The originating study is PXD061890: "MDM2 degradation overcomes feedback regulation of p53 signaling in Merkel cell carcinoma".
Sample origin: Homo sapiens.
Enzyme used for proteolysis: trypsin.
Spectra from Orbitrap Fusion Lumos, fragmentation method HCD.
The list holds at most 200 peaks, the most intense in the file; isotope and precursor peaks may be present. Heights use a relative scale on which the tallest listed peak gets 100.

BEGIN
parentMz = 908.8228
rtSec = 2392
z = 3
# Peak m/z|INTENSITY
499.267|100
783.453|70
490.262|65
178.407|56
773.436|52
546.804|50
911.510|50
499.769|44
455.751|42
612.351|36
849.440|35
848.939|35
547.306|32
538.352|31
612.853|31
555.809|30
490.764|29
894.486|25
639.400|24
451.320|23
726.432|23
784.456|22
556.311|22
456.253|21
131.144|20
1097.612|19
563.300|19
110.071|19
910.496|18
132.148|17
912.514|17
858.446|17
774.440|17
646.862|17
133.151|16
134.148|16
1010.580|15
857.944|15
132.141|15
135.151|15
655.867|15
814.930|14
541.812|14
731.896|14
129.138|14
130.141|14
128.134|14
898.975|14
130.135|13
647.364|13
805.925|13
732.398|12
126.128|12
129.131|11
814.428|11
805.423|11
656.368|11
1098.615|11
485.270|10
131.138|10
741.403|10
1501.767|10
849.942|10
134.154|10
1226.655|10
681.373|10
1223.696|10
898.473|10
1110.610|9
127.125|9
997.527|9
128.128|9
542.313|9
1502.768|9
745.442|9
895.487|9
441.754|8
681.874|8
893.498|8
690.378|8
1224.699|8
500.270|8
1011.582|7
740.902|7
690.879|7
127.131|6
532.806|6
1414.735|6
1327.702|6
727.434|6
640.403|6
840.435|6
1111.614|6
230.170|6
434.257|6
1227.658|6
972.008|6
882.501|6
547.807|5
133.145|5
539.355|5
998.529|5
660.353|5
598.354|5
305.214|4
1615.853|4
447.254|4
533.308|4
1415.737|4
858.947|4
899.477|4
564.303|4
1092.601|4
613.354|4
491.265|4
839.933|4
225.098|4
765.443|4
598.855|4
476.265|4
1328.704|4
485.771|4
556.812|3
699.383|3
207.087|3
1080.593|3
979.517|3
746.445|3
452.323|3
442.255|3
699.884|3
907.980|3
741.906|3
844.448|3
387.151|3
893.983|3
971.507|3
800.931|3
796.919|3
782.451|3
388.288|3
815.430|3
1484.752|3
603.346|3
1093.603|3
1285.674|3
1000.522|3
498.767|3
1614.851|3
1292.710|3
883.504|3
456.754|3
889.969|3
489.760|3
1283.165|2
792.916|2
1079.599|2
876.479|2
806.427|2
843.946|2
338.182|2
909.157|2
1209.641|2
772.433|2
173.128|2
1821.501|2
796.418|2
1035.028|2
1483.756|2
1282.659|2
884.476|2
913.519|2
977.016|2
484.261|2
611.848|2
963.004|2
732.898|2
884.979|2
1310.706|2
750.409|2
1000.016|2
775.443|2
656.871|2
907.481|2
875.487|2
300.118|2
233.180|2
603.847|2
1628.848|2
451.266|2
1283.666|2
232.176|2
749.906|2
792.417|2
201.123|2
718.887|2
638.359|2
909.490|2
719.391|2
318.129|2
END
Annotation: y1 +K[TMTpro] (451.32), y2 +S (538.35), y3 +T (639.40), y4 +S (726.43), y5 +G (783.45), y6 +Q (911.51), y7 +V (1010.58), y8 +S (1097.61), y9 +E (1226.66), y10 +T (1327.70), y11 +S (1414.74), y12 +S (1501.77), y13 +I (1614.85), b1 +[TMTpro]-E (434.26), b2 +E (563.30), b3 +P (660.35), b4 +L (773.44), b5 +H (910.50), b5(2+) (455.75), b6 +S (997.53), b6(2+) (499.27), b7 +I (1110.61), b7(2+) (555.81), b8 +I (1223.70), b8(2+) (612.35), b9(2+) +S (655.87), b10(2+) +S (699.38), b11(2+) +T (749.91), b12(2+) +E (814.43), b13(2+) +S (857.94), b15(2+) +VQ (971.51), b16(2+) +G (1000.02), y5-H2O (765.44), y6-H2O (893.50), y6-NH3 (894.49), y6-H2O(2+) (447.25), y8-H2O (1079.60), y8-NH3 (1080.59), y12-H2O (1483.76), y12-NH3 (1484.75), y15-H2O(2+) (898.98), b6-H2O (979.52), b6-H2O(2+) (490.26), b7-H2O (1092.60), b7-H2O(2+) (546.80), b8-H2O(2+) (603.35), b9-H2O (1292.71), b9-H2O(2+) (646.86), b10-H2O(2+) (690.38), b11-H2O(2+) (740.90), b12-H2O(2+) (805.42), b13-H2O(2+) (848.94), b14-H2O(2+) (898.47), b15-NH3(2+) (963.00), b17-NH3(2+) (1035.03), a4 (745.44), a5 (882.50), int(SI-CO) (173.13), int(SI) (201.12), int(HS-H2O) (207.09), int(HS) (225.10), int(STE-H2O) (300.12), int(STE) (318.13), int(LHS) (338.18), int(LHSI) (451.27), H immonium (110.07), intact tag (305.21), reporter ion (126.13), reporter ion (127.13), reporter ion (127.13), reporter ion (128.13), reporter ion (128.13), reporter ion (129.13), reporter ion (129.14), reporter ion (130.14), reporter ion (130.14), reporter ion (131.14), reporter ion (131.14), reporter ion (132.14), reporter ion (132.15), reporter ion (133.15), reporter ion (133.15), reporter ion (134.15), reporter ion (134.15), reporter ion (135.15), y1 isotope (452.32), b5(2+) isotope (456.25), b5(2+) 2nd isotope (456.75), b6-H2O(2+) isotope (490.76), b6-H2O(2+) 2nd isotope (491.27), b6(2+) isotope (499.77), b6(2+) 2nd isotope (500.27), y2 isotope (539.36), b7-H2O(2+) isotope (547.31), b7-H2O(2+) 2nd isotope (547.81), b7(2+) isotope (556.31), b7(2+) 2nd isotope (556.81), b2 isotope (564.30), b8-H2O(2+) isotope (603.85), b8(2+) isotope (612.85), b8(2+) 2nd isotope (613.35), y3 isotope (640.40), b9-H2O(2+) isotope (647.36), b9(2+) isotope (656.37), b9(2+) 2nd isotope (656.87), b10-H2O(2+) isotope (690.88), b10(2+) isotope (699.88), y4 isotope (727.43), b11-H2O(2+) isotope (741.40), b11-H2O(2+) 2nd isotope (741.91), a4 isotope (746.45), b11(2+) isotope (750.41), b4 isotope (774.44), b4 2nd isotope (775.44), y5 isotope (784.46), b12-H2O(2+) isotope (805.93), b12-H2O(2+) 2nd isotope (806.43), b12(2+) isotope (814.93), b12(2+) 2nd isotope (815.43), b13-H2O(2+) isotope (849.44), b13-H2O(2+) 2nd isotope (849.94), b13(2+) isotope (858.45), b13(2+) 2nd isotope (858.95), a5 isotope (883.50), y6-NH3 isotope (895.49), y15-H2O(2+) isotope (899.48), y6 isotope (912.51), y6 2nd isotope (913.52), b15(2+) isotope (972.01), b6 isotope (998.53), b16(2+) isotope (1000.52), y7 isotope (1011.58), b7-H2O isotope (1093.60), y8 isotope (1098.62), b7 isotope (1111.61), b8 isotope (1224.70), y9 isotope (1227.66), y10 isotope (1328.70), y11 isotope (1415.74), y12 isotope (1502.77), y13 isotope (1615.85)
Proposed peptides:
  [TMTpro]-EEPLHSIISSTESVQGSTSK[TMTpro], 0.99
Monoisotopic mass: 2723.4474 Da
Share of listed intensity explained: 87%
From protein: Heat shock protein 75 kDa, mitochondrial (TRAP1, Q12931)
Protein's organism: Homo sapiens
Residues the ladder does not order: none